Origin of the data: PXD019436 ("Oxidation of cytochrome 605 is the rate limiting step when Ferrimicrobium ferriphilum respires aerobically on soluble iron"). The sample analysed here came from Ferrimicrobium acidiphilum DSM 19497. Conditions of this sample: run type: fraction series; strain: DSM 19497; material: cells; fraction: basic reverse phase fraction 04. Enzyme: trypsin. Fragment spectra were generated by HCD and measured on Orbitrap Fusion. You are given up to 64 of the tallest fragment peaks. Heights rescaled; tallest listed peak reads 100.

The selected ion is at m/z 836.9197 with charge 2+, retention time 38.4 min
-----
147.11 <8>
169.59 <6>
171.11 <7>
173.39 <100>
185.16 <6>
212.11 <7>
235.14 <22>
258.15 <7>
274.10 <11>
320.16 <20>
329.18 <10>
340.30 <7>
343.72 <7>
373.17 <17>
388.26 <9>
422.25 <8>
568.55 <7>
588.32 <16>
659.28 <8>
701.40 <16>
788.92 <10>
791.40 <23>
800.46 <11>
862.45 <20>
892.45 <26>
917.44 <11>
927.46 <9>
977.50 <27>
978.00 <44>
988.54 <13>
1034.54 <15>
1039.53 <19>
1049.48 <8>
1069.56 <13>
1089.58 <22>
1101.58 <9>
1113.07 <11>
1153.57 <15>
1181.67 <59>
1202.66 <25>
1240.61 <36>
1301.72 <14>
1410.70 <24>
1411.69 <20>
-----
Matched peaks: 147.11 y1 | 235.14 a2 | 258.15 y2-NH3 | 320.16 b3 | 388.26 y3 | 791.40 y6 | 892.45 y7 | 1039.53 y8 | 1153.57 y9 | 1240.61 y10 | 1410.70 y12
Peptide matches:
#1 YVGLSNFTGW(diox)QLQK (highly likely, 85%)
Mods: dioxidation on W10 | Molecular formula: C77H113N19O23 | Theoretical neutral mass: 1671.8257 Da | Explained intensity: 27% | Bond coverage: 9 of 13 | Source protein: L-glyceraldehyde 3-phosphate reductase (gpr4, A0A0D8FRD9) | Protein positions: 150-163 | Protein's organism: Ferrimicrobium acidiphilum | Precursor neutral mass: 1671.825 Da | Order taken from the database: Y1-V2, G9-Q11, L12-Q13